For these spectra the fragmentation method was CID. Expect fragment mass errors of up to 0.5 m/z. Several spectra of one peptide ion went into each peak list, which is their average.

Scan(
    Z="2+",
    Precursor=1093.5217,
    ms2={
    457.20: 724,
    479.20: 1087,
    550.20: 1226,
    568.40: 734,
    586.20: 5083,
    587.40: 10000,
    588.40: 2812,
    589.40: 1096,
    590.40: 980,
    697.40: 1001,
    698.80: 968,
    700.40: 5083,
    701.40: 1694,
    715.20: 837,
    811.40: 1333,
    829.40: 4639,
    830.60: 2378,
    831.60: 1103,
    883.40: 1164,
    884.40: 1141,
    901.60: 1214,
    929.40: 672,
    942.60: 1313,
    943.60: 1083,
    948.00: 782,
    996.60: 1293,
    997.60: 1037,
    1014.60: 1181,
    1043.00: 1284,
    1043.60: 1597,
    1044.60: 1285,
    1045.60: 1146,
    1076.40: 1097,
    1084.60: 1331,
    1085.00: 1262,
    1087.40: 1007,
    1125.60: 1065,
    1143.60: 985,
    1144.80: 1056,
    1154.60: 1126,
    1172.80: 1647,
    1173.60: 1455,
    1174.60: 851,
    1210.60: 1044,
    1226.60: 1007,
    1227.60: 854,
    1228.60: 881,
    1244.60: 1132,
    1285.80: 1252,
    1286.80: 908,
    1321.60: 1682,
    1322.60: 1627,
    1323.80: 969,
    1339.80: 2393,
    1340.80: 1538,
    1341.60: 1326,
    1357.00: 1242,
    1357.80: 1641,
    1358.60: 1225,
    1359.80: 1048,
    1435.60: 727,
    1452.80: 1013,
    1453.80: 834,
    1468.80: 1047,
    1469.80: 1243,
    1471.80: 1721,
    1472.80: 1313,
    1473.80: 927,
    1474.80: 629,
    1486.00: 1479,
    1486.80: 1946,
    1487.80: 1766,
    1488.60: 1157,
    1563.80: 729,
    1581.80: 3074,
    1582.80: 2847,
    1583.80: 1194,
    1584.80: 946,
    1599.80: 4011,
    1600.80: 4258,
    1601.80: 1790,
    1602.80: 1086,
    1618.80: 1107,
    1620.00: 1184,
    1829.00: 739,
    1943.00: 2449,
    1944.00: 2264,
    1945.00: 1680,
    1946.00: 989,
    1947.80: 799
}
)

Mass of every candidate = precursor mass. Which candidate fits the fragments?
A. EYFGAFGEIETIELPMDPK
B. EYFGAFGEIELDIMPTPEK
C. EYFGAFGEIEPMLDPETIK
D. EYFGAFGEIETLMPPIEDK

Candidate A, EYFGAFGEIETIELPMDPK. Totals of matched b and y ions: 19 for A, 10 for B, 12 for C and 16 for D.

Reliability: 99%
Ion assignments: 479.20 (b4-H2O) | 568.40 (b5) | 587.40 (y5) | 588.40 (y5+i) | 697.40 (b6-H2O) | 700.40 (y6) | 701.40 (y6+i) | 829.40 (y7) | 830.60 (y7+i) | 883.40 (b8-H2O) | 901.60 (b8) | 942.60 (y8) | 996.60 (b9-H2O) | 997.60 (b9-H2O+i) | 1014.60 (b9) | 1043.60 (y9) | 1044.60 (y9+i) | 1084.60 (p-H2O(2+)) | 1125.60 (b10-H2O) | 1143.60 (b10) | 1172.80 (y10) | 1226.60 (b11-H2O) | 1227.60 (b11-H2O+i) | 1244.60 (b11) | 1285.80 (y11) | 1286.80 (y11+i) | 1339.80 (b12-H2O) | 1340.80 (b12-H2O+i) | 1357.80 (b12) | 1468.80 (b13-H2O) | 1471.80 (y13) | 1472.80 (y13+i) | 1486.80 (b13) | 1487.80 (b13+i) | 1581.80 (b14-H2O) | 1582.80 (b14-H2O+i) | 1599.80 (b14) | 1600.80 (b14+i) | 1618.80 (y14) | 1620.00 (y14+i) | 1943.00 (b17) | 1944.00 (b17+i)